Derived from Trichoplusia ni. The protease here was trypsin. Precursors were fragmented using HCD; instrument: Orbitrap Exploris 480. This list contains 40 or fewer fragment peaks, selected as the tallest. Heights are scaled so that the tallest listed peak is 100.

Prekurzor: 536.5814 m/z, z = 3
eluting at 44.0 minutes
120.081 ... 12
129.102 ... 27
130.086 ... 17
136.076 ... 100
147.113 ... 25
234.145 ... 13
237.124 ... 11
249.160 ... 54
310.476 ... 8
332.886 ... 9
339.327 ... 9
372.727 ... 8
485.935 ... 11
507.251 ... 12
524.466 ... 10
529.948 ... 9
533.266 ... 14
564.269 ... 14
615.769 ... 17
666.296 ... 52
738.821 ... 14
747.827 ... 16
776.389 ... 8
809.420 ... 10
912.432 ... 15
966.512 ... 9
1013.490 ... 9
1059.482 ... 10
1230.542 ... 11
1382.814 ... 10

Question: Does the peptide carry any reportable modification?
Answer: Negative.

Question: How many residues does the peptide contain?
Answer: Residues: 14.

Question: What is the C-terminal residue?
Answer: Lysine (K)

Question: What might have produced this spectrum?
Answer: LYTCNTCGRQFSSK (confidence 0.99)

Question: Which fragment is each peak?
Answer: imm. F = 120.081 | y1-H2O = 129.102 | y1-NH3 = 130.086 | imm. Y = 136.076 | y1 = 147.113 | y2 = 234.145 | a2 = 249.160 | y9(2+) = 507.251 | y10(2+) = 564.269 | y11(2+) = 615.769 | y12(2+) = 666.296 | y13-H2O(2+) = 738.821 | y13(2+) = 747.827 | y7 = 809.420 | y8 = 912.432 | y9 = 1013.490 | y11 = 1230.542

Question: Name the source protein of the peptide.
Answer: Zinc finger protein 613-like isoform X1 (LOC113494092, A0A7E5VIF8), residues 567 to 580.

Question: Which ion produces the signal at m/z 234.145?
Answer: The peak at m/z 234.145 is the ion y2, which here means the last 2 residues (SK), charge 1+.